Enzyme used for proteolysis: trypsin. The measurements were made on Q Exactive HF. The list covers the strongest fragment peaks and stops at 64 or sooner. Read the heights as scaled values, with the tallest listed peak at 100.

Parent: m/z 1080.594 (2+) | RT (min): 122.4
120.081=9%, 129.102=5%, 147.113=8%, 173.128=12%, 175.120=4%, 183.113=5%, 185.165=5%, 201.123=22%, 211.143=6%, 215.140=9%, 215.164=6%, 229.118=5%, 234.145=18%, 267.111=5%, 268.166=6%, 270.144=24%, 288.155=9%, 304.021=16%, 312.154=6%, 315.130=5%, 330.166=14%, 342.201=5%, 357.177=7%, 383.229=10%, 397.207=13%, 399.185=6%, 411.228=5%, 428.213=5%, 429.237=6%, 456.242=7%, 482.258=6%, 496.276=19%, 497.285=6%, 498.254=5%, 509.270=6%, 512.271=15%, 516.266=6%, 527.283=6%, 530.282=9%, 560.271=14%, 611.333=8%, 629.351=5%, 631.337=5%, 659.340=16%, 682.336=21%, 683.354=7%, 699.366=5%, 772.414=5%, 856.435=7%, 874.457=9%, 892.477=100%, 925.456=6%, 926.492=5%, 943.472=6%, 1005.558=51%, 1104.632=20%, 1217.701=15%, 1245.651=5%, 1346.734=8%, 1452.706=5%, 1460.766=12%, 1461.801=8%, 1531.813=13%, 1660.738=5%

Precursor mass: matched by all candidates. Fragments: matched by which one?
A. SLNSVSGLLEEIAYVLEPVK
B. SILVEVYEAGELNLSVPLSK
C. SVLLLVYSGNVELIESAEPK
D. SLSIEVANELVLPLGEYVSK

D
Series b and y, matched ions: 2 for A, 4 for B, 2 for C and 13 for D.

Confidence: firm, 98%
Peaks accounted for:
y1 +K 147.113
y2 +S 234.145
y4 +YV 496.276
y6 +GE 682.336
y8 +PL 892.477
y9 +L 1005.558
y10 +V 1104.632
y11 +L 1217.701
b2 +SL 201.123
b3 +S 288.155
b5 +IE 530.282
b6 +V 629.351
b9 +ANE 943.472
y1-H2O 129.102
y8-H2O 874.457
b2-H2O 183.113
b3-H2O 270.144
b4-H2O 383.229
b5-H2O 512.271
b6-H2O 611.333
b9-H2O 925.456
b14-NH3 1461.801
a2 173.128
internal-LP 211.143
internal-EV 229.118
internal-PLG 268.166
internal-SIE-H2O 312.154
internal-ANE 315.130
internal-SIE 330.166
internal-IEV 342.201
internal-NEL 357.177
internal-PLGE 397.207
internal-ANEL 428.213
internal-SIEV 429.237
internal-NELV 456.242
internal-PLGEY 560.271
internal-PLGEYV 659.340